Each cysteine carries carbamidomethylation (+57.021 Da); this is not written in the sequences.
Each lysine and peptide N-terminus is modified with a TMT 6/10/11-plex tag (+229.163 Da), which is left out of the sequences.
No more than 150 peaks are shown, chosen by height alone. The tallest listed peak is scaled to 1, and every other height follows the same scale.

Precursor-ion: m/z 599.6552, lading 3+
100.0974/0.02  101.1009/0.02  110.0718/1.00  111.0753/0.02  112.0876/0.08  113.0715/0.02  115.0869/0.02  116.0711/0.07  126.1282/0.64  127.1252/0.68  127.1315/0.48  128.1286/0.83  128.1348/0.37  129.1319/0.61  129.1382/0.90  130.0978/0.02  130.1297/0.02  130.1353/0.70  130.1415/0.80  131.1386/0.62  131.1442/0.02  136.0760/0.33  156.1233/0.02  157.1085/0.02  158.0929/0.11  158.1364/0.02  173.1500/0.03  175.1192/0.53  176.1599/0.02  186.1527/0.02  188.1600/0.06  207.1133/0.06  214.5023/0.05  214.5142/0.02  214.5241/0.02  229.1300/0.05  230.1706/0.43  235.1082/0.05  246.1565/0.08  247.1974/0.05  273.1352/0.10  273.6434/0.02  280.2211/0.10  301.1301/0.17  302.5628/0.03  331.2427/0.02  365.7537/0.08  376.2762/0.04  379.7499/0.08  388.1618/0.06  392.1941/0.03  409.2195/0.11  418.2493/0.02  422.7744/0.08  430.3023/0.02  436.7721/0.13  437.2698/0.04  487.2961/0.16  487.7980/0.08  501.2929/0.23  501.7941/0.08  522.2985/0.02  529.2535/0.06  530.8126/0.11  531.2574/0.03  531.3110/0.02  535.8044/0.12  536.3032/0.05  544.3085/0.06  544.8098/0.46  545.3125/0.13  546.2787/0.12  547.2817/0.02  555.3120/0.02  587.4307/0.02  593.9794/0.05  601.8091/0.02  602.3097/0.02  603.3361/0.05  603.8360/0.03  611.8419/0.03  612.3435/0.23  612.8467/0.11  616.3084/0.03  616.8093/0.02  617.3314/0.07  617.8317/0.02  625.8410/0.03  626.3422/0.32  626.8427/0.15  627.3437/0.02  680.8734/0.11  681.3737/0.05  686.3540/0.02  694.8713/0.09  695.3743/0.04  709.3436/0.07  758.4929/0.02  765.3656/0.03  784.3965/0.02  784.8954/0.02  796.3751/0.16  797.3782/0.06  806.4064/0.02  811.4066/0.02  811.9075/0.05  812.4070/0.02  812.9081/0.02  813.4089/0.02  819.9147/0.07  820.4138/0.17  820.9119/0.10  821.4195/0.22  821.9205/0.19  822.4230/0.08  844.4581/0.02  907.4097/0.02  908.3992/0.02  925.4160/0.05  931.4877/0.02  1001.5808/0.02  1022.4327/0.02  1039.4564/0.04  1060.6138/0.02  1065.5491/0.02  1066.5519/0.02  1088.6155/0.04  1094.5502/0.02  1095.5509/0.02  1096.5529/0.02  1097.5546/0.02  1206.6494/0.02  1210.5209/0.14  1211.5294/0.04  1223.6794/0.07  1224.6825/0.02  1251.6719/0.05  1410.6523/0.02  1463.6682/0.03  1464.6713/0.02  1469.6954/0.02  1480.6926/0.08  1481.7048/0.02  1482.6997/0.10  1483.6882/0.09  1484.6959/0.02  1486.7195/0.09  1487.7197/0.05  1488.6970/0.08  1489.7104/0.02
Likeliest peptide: KGNNESYHYAR 0.99
PTMs: only the fixed ones; Formula: C73[13C]8H123N21[15N]2O23; Calculated mass: 1795.9371 Da; Intensity explained: 77%; Cleavages seen: 9 of 10; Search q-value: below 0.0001
Identified fragments:
175.1192 → y1
246.1565 → y2
409.2195 → y3
546.2787 → y4
273.6434 → y4^2+
709.3436 → y5
796.3751 → y6
925.4160 → y7
1039.4564 → y8
1210.5209 → y10
587.4307 → b1
758.4929 → b3
379.7499 → b3^2+
436.7721 → b4^2+
1001.5808 → b5
501.2929 → b5^2+
1088.6155 → b6
544.8098 → b6^2+
1251.6719 → b7
626.3422 → b7^2+
694.8713 → b8^2+
157.1085 → y1-H2O
158.0929 → y1-NH3
229.1300 → y2-NH3
392.1941 → y3-NH3
529.2535 → y4-NH3
907.4097 → y7-H2O
908.3992 → y7-NH3
1022.4327 → y8-NH3
535.8044 → b6-H2O^2+
617.3314 → b7-H2O^2+
686.3540 → b8-NH3^2+
1060.6138 → a6
1223.6794 → a7
593.9794 → precursor-NH3^3+
207.1133 → int(YA-CO)
235.1082 → int(YA)
273.1352 → int(YH-CO)
301.1301 → int(YH)
388.1618 → int(SYH)
110.0718 → imm(H)
112.0876 → imm(R-NH3)
136.0760 → imm(Y)
230.1706 → intact tag
126.1282 → reporter
127.1252 → reporter
127.1315 → reporter
128.1286 → reporter
128.1348 → reporter
129.1319 → reporter
129.1382 → reporter
130.1297 → reporter
130.1353 → reporter
130.1415 → reporter
131.1386 → reporter
131.1442 → reporter
111.0753 → imm(H) 13C
437.2698 → b4^2+ 13C
501.7941 → b5^2+ 13C
536.3032 → b6-H2O^2+ 13C
545.3125 → b6^2+ 13C
547.2817 → y4 13C
617.8317 → b7-H2O^2+ 13C
626.8427 → b7^2+ 13C
627.3437 → b7^2+ 13C2
695.3743 → b8^2+ 13C
797.3782 → y6 13C
1211.5294 → y10 13C
1224.6825 → a7 13C

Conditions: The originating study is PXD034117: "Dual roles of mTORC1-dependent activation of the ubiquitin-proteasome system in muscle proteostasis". Sample source (organism): Mus musculus. Conditions of this sample: material: skeletal muscle. Proteins were proteolysed with trypsin. Source instrument: Q Exactive HF.